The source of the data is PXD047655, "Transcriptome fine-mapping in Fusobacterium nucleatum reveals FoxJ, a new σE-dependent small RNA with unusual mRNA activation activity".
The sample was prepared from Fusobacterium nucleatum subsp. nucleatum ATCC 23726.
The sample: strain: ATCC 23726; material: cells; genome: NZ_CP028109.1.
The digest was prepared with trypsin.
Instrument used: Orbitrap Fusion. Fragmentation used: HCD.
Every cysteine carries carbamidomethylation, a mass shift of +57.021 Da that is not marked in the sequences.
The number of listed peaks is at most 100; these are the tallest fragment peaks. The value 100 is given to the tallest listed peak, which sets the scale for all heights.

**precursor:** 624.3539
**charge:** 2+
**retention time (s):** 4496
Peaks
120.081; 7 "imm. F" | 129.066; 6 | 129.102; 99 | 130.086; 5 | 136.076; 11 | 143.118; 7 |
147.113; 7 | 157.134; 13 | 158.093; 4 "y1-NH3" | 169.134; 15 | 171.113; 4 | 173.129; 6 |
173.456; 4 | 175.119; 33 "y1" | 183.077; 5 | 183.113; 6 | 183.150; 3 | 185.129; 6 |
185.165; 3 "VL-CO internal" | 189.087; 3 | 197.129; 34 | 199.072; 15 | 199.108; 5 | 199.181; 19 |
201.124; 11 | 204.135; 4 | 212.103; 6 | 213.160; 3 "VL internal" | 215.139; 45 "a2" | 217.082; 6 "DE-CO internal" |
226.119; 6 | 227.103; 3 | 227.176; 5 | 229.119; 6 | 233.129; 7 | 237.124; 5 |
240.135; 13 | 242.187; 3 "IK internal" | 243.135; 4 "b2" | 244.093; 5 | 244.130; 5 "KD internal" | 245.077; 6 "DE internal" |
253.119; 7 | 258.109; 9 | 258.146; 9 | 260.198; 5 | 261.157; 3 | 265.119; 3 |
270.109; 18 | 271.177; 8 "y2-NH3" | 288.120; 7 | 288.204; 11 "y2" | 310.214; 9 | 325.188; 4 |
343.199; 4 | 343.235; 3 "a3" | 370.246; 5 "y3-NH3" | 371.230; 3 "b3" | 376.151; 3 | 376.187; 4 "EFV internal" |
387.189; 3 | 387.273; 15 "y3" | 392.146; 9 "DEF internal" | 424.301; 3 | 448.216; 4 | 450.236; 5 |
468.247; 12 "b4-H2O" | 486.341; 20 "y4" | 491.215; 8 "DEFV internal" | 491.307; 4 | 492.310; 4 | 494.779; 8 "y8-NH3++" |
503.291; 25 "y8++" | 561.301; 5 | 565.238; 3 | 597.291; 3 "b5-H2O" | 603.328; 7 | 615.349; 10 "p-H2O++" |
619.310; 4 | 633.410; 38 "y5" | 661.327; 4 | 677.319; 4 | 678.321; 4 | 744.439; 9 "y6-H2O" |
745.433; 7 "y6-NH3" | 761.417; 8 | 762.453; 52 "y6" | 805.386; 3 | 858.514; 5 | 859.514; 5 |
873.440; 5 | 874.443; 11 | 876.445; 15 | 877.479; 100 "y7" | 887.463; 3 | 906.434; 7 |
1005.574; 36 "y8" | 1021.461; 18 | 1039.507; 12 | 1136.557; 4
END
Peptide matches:
1. EIKDEFVVLR [0.99]
PTMs: none | Elemental formula: C57H94N14O17 | Calculated mass: 1246.6921 Da | Protein match: DNA polymerase III, beta subunit (dnaN, D5RFT5) | Location: 81-90 | Residues whose order the peaks leave open: E1-I2
Likely interfering peptide: IIDTSDEWIR (2+), giving b2 227.176, y4 603.328, y6 805.386, y7 906.434, y8 1021.461